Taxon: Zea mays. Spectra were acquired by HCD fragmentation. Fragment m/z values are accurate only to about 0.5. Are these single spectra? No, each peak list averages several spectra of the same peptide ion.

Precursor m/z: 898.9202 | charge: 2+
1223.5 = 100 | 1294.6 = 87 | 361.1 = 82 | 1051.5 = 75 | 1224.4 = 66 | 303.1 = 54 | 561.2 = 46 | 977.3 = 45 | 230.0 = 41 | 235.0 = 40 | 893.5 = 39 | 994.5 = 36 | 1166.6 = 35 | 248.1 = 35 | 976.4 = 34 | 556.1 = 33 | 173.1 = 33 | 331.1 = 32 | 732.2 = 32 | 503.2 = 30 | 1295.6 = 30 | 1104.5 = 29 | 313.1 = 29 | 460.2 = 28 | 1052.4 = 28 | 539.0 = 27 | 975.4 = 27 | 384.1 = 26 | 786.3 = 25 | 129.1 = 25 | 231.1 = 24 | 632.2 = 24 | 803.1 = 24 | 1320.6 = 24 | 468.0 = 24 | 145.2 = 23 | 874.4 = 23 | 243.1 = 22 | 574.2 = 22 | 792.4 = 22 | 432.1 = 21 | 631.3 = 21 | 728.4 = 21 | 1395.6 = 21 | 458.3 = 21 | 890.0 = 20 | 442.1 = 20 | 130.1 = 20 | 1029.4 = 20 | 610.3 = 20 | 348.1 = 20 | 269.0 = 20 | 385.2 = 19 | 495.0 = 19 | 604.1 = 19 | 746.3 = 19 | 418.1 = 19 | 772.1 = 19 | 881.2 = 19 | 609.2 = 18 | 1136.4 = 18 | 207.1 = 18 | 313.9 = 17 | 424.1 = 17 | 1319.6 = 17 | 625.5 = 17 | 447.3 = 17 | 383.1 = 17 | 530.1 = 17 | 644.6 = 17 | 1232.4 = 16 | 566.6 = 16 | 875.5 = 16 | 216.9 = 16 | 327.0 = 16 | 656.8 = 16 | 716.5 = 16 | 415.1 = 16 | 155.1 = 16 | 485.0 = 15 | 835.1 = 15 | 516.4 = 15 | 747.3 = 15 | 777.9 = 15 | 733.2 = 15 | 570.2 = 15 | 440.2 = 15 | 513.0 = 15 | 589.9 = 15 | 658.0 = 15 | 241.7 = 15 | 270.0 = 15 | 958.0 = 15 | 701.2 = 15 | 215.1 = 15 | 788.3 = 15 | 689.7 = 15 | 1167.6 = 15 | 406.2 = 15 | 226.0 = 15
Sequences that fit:
- ATNDTAGDGTTC(cam)ATVLTK (0.99)
PTMs: carbamidomethylation on C12
Calculated mass: 1795.8258 Da
Bond coverage: 13 of 17
Order taken from the database: A1-T2, N3-D4, C12-A13, T17-K18
Assigned peaks: 155.1 (b2-18); 173.1 (b2); 230.0 (y2-18); 248.1 (y2); 269.0 (b3-18); 361.1 (y3); 384.1 (b4-18); 460.2 (y4); 485.0 (b5-18); 503.2 (b5); 561.2 (y5); 574.2 (b6); 631.3 (b7); 746.3 (b8); 792.4 (y7); 890.0 (parent-18^2+); 893.5 (y8); 994.5 (y9); 1051.5 (y10); 1052.4 (y10 isotope); 1166.6 (y11); 1167.6 (y11 isotope); 1223.5 (y12); 1224.4 (y12 isotope); 1294.6 (y13); 1295.6 (y13 isotope); 1395.6 (y14)